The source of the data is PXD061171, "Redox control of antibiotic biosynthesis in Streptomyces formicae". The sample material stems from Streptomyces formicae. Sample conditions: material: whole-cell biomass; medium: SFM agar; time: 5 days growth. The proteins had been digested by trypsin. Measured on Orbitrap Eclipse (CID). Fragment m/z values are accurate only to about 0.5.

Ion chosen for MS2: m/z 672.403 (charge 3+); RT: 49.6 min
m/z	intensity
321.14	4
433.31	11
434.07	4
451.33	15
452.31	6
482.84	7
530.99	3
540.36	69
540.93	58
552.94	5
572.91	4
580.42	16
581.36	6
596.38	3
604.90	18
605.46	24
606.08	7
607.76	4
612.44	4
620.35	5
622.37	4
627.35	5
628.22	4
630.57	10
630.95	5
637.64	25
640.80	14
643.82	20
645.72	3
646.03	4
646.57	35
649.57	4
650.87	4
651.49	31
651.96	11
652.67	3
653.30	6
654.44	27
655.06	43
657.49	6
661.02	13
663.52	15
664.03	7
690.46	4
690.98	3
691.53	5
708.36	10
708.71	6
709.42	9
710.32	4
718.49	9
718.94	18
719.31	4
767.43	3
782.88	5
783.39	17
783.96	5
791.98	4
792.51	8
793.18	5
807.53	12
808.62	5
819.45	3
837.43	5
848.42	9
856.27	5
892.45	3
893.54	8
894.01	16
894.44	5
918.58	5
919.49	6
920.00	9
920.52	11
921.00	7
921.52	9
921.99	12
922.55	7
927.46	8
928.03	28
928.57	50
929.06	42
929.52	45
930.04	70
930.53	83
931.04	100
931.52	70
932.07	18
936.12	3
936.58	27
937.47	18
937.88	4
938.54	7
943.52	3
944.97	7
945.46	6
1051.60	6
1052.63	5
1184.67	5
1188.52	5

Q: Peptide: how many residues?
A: 9 residues long.

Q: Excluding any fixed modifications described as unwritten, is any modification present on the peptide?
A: Yes (a TMTpro tag on the N-terminus, a TMTpro tag on K2 and a TMTpro tag on K9).

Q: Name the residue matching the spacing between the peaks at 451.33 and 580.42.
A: Peak-to-peak difference 129.09; matches glutamate (E), residue mass 129.04.

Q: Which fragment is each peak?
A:
y1	451.33
y1 13C	452.31
b4²⁺	540.36
y2	580.42
y2 13C	581.36
b5²⁺	604.90
b6²⁺	654.44
y3	708.36
b7²⁺	718.49
y8²⁺	791.98
y4	807.53
y4 13C	808.62
y5 or a3	936.58
y6	1051.60

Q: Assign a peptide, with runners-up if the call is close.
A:
* (tmtpro)-QK(tmtpro)VDEVQEK(tmtpro): very strong

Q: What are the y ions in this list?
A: y1, y2, y3, y4, y6 and y8.